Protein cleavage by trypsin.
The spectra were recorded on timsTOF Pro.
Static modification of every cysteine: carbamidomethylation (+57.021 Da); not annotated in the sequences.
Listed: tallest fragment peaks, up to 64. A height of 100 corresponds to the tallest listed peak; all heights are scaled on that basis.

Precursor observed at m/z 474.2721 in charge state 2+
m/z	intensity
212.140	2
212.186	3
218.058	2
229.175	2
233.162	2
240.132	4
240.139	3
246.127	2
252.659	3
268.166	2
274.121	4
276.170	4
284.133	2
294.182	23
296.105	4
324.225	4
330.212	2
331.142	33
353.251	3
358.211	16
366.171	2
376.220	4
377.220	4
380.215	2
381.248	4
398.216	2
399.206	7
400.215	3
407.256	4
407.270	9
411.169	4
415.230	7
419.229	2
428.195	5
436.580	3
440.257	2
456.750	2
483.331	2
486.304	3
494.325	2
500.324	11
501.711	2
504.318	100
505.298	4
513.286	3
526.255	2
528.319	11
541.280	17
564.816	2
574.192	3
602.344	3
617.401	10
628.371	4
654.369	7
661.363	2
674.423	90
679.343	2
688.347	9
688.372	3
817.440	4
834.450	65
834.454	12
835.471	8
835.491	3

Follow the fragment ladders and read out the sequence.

The precursor is at m/z 474.2721, its charge is 2+, and its neutral mass is 946.530 Da.

With water plus a proton (19.018) as the starting point, the y ladder from the C-terminus reads:
y2 294.182: +275.164 = perhaps F + K (order unknown)
y4 504.318: +210.136 = perhaps L/I + P (order unknown)
y5 617.401: +113.083 = L/I
y6 674.423: +57.022 = G
y7 834.454: +160.031 = C(+57.02)
Delta (MH+ - last y): 113.08 = L/I

b series from the N-terminal end, starting value H+ (1.007):
b2 274.121: +273.114 = perhaps C(+57.02) + L/I, or S + W (order unknown)
b3 331.142: +57.021 = G
b5 541.280: +210.138 = perhaps L/I + P (order unknown)
b6 654.369: +113.089 = L/I
MH+ less water exceeds the last b ion by 275.16, corresponding to perhaps F + K (order unknown)

b 541.280 plus y 504.318 differs from the neutral mass plus two protons by 97.05 = P

Putting the steps together: LCGLPL[275.164 Da]. This is not a full sequence. L is written for L/I.

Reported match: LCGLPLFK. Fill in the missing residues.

275.164 Da is FK, whose residues add up to 275.163.
The peptide's calculated mass is 946.531 Da.

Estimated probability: 99%
Marked peaks:
y2	294.18
y4	504.32
y5	617.40
y6	674.42
y7	834.45
b2	274.12
b3	331.14
b5	541.28
b6	654.37
y2-H2O	276.17
y4-H2O	486.30
a2	246.13
a5	513.29
int. CG	218.06
int. GLP	268.17
int. LPL	324.23
int. PLF	358.21
int. GLPL	381.25
int. CGLP	428.20